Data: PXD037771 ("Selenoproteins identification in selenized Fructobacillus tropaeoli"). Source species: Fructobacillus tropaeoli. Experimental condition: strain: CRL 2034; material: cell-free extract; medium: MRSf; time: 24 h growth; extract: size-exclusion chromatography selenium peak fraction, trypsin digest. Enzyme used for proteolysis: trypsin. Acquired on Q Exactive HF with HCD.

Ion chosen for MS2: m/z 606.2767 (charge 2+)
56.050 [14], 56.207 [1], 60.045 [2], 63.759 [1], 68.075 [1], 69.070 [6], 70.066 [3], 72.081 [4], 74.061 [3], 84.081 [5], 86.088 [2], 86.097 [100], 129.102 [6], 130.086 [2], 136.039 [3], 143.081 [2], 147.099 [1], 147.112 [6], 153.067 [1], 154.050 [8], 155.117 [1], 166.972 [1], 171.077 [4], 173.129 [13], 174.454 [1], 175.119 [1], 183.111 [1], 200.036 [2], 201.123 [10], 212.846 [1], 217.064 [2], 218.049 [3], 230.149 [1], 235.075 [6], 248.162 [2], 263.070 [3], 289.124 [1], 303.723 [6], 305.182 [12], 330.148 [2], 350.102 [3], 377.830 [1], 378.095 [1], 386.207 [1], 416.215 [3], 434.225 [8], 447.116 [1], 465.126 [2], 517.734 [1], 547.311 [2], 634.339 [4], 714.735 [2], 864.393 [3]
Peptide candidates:
* ISM(ox)DDSIEGTK, high
Modifications: oxidation on M3; Calculated monoisotopic mass: 1210.5387 Da; Error: +0.1 ppm; Explained intensity: 72%; Bonds covered: 8 of 10; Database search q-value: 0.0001; Protein match: Pyruvate kinase (FTRO_0020520, A0A3F3GXP2); Residues: 92-102
Fragment matches:
m/z 147.112: y1 +K
m/z 248.162: y2 +T
m/z 305.182: y3 +G
m/z 434.225: y4 +E
m/z 547.311: y5 +I
m/z 634.339: y6 +S
m/z 864.393: y8 +DD
m/z 201.123: b2 +IS
m/z 129.102: y1-H2O
m/z 130.086: y1-NH3
m/z 230.149: y2-H2O
m/z 416.215: y4-H2O
m/z 183.111: b2-H2O
m/z 330.148: b3-H2O
m/z 173.129: a2
m/z 217.064: internal-SM(ox)-H2O
m/z 235.075: internal-SM(ox)
m/z 263.070: internal-M(ox)D
m/z 350.102: internal-SM(ox)D
m/z 378.095: internal-M(ox)DD
m/z 465.126: internal-SM(ox)DD
m/z 60.045: imm. S
m/z 74.061: imm. T
m/z 84.081: imm. K-NH3
m/z 86.097: imm. L/I